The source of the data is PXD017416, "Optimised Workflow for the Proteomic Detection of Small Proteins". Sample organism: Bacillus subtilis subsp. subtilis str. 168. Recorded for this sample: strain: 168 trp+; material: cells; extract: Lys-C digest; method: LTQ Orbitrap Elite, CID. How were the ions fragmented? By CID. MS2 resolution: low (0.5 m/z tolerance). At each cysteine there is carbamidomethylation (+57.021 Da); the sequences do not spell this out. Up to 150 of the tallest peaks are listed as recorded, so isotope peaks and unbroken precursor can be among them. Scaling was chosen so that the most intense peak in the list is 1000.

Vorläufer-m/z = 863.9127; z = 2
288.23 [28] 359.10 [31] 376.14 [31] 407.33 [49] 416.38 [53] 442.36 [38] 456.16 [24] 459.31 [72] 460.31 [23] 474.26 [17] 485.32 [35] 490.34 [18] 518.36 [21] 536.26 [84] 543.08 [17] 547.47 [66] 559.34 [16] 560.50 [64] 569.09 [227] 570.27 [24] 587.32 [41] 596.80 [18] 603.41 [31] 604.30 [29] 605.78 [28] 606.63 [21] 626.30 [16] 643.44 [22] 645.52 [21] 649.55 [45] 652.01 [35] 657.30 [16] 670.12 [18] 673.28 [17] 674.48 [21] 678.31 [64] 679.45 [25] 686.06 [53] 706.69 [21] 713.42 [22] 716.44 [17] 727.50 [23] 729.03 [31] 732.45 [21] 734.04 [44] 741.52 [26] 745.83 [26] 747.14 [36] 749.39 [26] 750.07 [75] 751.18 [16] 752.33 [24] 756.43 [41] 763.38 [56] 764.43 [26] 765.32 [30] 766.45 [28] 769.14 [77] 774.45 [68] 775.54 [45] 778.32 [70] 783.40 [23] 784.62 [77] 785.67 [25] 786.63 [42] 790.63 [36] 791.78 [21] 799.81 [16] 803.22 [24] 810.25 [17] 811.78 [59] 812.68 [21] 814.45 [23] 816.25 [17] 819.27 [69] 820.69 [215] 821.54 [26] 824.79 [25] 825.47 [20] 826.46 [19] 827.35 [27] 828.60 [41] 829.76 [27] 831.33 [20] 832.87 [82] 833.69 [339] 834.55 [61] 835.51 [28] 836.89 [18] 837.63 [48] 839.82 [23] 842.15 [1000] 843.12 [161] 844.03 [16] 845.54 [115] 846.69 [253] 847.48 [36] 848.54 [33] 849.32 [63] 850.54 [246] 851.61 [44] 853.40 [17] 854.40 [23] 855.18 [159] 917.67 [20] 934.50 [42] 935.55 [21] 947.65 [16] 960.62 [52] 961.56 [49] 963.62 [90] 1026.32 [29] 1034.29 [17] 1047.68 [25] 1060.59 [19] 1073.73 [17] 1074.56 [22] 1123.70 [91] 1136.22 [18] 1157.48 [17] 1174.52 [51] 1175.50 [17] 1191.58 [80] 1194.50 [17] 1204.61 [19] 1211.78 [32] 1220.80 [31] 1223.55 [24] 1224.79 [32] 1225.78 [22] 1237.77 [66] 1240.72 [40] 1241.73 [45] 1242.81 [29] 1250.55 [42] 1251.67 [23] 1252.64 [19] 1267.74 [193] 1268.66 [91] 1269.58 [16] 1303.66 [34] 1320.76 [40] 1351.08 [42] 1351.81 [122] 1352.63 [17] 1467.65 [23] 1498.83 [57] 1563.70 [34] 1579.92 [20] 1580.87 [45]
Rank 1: NNFNNCISNIEFLK
Confidence in the match: 99%
Mods: only the fixed ones
Molecular formula: C75H115N21O24S
Error: -2.1 ppm
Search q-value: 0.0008
Protein match: Regulatory protein RapK (rapK, O34930)
Neutral mass: 1725.811 Da
Stretches of unproven order: none
Labelled peaks: 407.33 y3, 536.26 y4, 649.55 y5, 763.38 y6, 850.54 y7, 963.62 y8, 1123.70 y9, 1237.77 y10, 1351.81 y11, 1498.83 y12, 376.14 b3, 1191.58 b10, 1320.76 b11, 1467.65 b12, 1580.87 b13, 518.36 y4-H2O, 833.69 y7-NH3, 587.32 b5-NH3, 1174.52 b10-NH3, 1303.66 b11-NH3, 1563.70 b13-NH3, 855.18 precursor-H2O^2, 834.55 y7-NH3 isotope, 851.61 y7 isotope, 1175.50 b10-NH3 isotope, 1352.63 y11 isotope